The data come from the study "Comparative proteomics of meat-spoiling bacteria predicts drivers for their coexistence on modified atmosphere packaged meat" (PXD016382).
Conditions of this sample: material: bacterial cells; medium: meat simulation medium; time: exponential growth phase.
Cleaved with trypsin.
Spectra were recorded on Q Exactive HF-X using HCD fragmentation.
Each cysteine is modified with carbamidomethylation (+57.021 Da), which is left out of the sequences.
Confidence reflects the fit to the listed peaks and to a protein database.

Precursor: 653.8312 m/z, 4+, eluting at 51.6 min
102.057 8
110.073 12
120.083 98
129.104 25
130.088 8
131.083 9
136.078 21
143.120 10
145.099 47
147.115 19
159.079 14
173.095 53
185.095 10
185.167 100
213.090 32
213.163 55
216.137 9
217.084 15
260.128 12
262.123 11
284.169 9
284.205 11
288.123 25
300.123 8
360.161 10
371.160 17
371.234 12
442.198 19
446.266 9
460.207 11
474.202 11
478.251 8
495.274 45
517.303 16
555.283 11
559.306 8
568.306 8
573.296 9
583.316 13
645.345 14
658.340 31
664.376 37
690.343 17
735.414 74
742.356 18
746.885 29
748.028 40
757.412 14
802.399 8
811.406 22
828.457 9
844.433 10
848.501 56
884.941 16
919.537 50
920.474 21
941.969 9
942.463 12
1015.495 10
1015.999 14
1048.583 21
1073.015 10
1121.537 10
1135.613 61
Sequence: IVASPDFNFELDESKYVYPNHK (very high)
Modified residues: none; Formula: C121H174N28O37; Calculated mass: 2611.2595 Da; Mass error: +13.9 ppm; Explained intensity: 64%; Bonds covered: 15 of 21; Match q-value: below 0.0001; Measured neutral mass: 2611.296 Da
What each peak is: 102.06 -> imm(E) | 110.07 -> imm(H) | 120.08 -> imm(F) | 129.10 -> y1-H2O | 130.09 -> y1-NH3 | 131.08 -> int. AS-CO | 136.08 -> imm(Y) | 147.12 -> y1 | 159.08 -> int. AS | 185.10 -> int. SP | 185.17 -> a2 | 213.09 -> int. PD | 213.16 -> b2 | 216.14 -> int. SK | 217.08 -> int. ES | 262.12 -> int. FN | 300.12 -> int. SPD | 360.16 -> int. PDF | 371.16 -> int. ASPD | 371.23 -> b4 | 474.20 -> int. PDFN | 478.25 -> y4-NH3 | 495.27 -> y4 | 559.31 -> y9-H2O++ | 568.31 -> y9++ | 583.32 -> b6 | 658.34 -> y5 | 690.34 -> y11++ | 746.89 -> y12++ | 748.03 -> y18+++ | 757.41 -> y6 | 802.40 -> y13-H2O++ | 811.41 -> y13++ | 844.43 -> b8 | 884.94 -> y14++ | 920.47 -> y7 | 941.97 -> y15++ | 942.46 -> y15++ iso1 | 1015.50 -> y16++ | 1016.00 -> y16++ iso1 | 1073.02 -> y17++ | 1121.54 -> y18++ | 1135.61 -> y9
Probably co-isolated: TASEALAFAEAVK (2+), giving 173.10 -> b2 | 260.13 -> b3 | 446.27 -> y4 | 460.21 -> b5 | 517.30 -> y5 | 573.30 -> b6 | 664.38 -> y6 | 735.41 -> y7 | 848.50 -> y8 | 919.54 -> y9 | 1048.58 -> y10